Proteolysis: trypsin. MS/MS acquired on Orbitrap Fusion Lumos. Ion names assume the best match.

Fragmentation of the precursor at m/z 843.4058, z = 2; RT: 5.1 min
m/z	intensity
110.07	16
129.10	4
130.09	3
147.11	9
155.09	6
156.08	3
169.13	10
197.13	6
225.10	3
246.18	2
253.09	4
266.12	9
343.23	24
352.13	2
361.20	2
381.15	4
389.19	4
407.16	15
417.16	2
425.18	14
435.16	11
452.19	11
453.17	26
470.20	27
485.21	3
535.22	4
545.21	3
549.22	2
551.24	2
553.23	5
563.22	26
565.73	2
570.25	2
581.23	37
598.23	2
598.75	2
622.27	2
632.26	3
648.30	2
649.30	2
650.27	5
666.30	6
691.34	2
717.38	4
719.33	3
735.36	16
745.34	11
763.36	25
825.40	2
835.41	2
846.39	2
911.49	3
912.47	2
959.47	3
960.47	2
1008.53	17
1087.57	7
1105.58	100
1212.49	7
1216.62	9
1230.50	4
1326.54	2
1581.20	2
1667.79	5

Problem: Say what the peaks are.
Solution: 147.11 y1 +K | 246.18 y2 +V | 343.23 y3 +P | 911.49 y8 | 1008.53 y9 +P | 1105.58 y10 +P | 453.17 b4 | 581.23 b5 +Q | 485.21 b9^2 | 1230.50 b11 +C[Carbamidomethyl]T | 129.10 y1-H2O | 130.09 y1-NH3 | 1087.57 y10-H2O | 1216.62 y11-NH3 | 435.16 b4-H2O | 563.22 b5-H2O | 1212.49 b11-H2O | 1326.54 b12-NH3 | 425.18 a4 | 553.23 a5 | 169.13 internal-PV-CO | 197.13 internal-PV | 225.10 internal-DH-CO | 253.09 internal-DH | 266.12 internal-HQ | 381.15 internal-DHQ | 389.19 internal-PPGH | 452.19 internal-ADHQ | 549.22 internal-PPGHC[Carbamidomethyl] | 650.27 internal-PPGHC[Carbamidomethyl]T | 666.30 internal-PGHC[Carbamidomethyl]TL | 110.07 imm(H)

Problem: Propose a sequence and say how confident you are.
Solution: EADHQPPGHC[Carbamidomethyl]TLPVK
Assignment confidence: almost certain
Alternative assignments: none